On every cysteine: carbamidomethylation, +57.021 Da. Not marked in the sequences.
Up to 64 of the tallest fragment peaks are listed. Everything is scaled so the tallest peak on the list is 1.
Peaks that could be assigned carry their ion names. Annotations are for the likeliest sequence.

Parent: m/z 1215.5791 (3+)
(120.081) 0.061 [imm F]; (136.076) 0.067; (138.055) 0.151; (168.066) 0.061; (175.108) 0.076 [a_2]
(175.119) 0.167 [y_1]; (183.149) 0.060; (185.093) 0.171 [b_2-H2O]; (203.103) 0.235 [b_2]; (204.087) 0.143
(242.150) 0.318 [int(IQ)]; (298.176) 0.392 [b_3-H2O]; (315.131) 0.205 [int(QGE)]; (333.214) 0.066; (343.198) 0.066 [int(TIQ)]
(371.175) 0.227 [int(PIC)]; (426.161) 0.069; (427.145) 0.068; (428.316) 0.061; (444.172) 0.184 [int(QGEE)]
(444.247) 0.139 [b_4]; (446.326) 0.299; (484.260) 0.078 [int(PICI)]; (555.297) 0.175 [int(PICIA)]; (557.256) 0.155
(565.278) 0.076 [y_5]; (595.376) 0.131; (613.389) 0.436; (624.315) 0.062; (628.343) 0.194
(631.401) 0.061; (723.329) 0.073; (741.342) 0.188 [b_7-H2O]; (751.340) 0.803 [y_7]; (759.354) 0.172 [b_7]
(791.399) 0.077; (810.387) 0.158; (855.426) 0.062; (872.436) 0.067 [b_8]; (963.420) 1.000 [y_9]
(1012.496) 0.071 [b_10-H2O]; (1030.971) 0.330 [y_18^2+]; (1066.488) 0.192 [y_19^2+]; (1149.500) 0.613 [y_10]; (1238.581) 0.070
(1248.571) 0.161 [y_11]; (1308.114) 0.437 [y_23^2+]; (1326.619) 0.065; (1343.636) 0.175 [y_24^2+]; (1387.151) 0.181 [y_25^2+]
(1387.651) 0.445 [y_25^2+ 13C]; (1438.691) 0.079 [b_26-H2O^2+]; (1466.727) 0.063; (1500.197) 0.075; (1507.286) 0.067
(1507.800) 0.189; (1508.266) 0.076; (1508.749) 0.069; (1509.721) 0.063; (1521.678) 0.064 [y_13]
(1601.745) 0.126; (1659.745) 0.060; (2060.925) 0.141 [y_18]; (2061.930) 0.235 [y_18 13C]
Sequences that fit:
- TTIQGEEISAPICIAPTGFHCLVWPDGEMSTAR - 0.90
Mods: only the fixed ones | Formula: C158H246N42O51S3 | Calculated monoisotopic mass: 3643.7109 Da | Precursor error: +1.2 ppm | Share of listed intensity explained: 70% | Bond coverage: 15 of 32 | Protein match: 2-Hydroxyacid oxidase 2 (HAO2, Q9NYQ3) | Protein positions: 62-94 | Protein's organism: Homo sapiens | Observed mass: 3643.715 Da | Stretches of unproven order: I3-Q4, G5-E7, P11-I14, P16-H20, C21-L22, P25-D26, G27-E28, M29-A32

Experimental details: Sample species: Homo sapiens. Experimental condition: material: kidney tissue; method: LC-MS/MS, Q Exactive HF. Peptides were produced with trypsin as the protease. Tandem mass spectra were obtained by HCD.